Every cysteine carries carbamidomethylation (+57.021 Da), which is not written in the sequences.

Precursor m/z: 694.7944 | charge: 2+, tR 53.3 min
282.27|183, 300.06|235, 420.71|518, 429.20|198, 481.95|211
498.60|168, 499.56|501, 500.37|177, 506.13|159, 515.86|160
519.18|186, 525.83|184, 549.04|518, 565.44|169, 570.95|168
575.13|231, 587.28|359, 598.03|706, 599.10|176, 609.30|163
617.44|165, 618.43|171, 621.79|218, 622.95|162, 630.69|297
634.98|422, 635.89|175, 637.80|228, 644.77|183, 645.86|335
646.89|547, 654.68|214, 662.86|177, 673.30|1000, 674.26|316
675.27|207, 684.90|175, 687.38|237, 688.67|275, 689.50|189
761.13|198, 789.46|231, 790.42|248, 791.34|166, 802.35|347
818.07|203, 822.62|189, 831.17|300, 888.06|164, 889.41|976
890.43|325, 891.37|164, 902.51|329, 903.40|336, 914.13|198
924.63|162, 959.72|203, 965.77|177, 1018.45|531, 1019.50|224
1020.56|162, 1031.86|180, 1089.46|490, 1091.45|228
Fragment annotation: 429.20 y3 +ICH, 673.30 y5 +PM[Oxidation], 802.35 y6 +E, 889.41 y7 +S, 1018.45 y8 +E, 1089.46 y9 +A, 300.06 b3 +EGL, 587.28 b6 +AES, 282.27 b3-H2O, 674.26 y5 isotope, 890.43 y7 isotope, 1019.50 y8 isotope
ID: EGLAESEPM[Oxidation]ICH
Reliability: confident, 98%
Elemental formula: C56H89N15O22S2; Calculated mass: 1387.5748 Da; Error: -0.4 ppm; Explained intensity: 29%; Cleavages seen: 6 of 11; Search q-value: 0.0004; Protein: Transcriptional repressor CTCF (CTCF, P49711); Residues: 145-156; Neutral mass: 1387.574 Da; Order not fixed by the main ion series: E1-L3, P8-M9, I10-H12

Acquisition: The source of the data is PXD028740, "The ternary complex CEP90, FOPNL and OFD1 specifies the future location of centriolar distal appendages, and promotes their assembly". Species of origin: Homo sapiens. Conditions of this sample: strain: HEK293 Flp-In T-REx; material: centrosome-nucleus complexes; extract: streptavidin pull-down (BioID). For digestion, trypsin was used. Instrument: Orbitrap Fusion; fragmentation: CID. Fragment tolerance: 0.5 m/z.